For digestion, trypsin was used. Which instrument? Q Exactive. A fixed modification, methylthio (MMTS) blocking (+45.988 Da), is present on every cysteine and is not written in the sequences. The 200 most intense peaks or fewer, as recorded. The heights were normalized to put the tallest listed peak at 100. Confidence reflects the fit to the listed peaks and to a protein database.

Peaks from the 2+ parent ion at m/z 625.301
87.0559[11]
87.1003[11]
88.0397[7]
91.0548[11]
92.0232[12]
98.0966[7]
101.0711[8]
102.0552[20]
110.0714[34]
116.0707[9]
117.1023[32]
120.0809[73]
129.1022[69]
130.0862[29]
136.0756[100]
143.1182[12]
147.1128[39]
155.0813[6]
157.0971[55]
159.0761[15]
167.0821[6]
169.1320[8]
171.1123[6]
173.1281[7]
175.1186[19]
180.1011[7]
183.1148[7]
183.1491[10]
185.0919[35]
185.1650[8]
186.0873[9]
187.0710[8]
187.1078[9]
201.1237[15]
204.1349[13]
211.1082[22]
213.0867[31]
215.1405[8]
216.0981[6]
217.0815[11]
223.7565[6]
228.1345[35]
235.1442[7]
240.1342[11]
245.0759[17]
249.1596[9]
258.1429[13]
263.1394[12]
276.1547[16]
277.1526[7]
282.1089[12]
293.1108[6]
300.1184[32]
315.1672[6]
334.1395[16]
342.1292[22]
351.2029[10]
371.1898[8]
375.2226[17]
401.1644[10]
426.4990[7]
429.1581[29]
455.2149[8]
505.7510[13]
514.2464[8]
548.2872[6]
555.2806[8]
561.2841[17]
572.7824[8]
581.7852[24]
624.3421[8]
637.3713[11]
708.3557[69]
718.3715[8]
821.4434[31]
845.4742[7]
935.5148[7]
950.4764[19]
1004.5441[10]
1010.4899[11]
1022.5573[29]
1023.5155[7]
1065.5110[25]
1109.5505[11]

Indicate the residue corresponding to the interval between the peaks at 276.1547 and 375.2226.
Peak-to-peak difference 99.0679; matches valine (V), residue mass 99.0684.

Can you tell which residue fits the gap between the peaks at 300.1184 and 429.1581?
The peaks are 129.0397 apart, matching glutamate (E) with residue mass 129.0426.

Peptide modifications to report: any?
No, none.

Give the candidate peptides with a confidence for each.
  SPDEIFADVEK	confident

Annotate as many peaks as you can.
immonium F (120.0809); y(1)-H2O+ (129.1022); y(6)+ (708.3557); a(2)+ (157.0971); y(1)+ (147.1128); b(2)+ (185.0919); b(3)+ (300.1184); y(7)+ (821.4434); y(1)-NH3+ (130.0862); b(4)+ (429.1581); y(9)+ (1065.5110); y(10)++ (581.7852); internal-PDE (342.1292); immonium E (102.0552); y(8)+ (950.4764); y(5)+ (561.2841); y(3)+ (375.2226); y(2)+ (276.1547); internal-FAD (334.1395); y(2)-H2O+ (258.1429); b(3)-H2O+ (282.1089); a(4)+ (401.1644); internal-PDEI (455.2149); y(10)-H2O++ (572.7824); immonium D (88.0397); b(2)-H2O+ (167.0821)

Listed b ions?
b2, b3 and b4.

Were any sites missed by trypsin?
Zero missed sites.

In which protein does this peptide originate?
Adenylate kinase isoenzyme 1-like (LOC103520645, A0A1S3DKY6), residues 104 to 114.

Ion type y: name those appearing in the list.
y1, y2, y3, y5, y6, y7, y8, y9 and y10.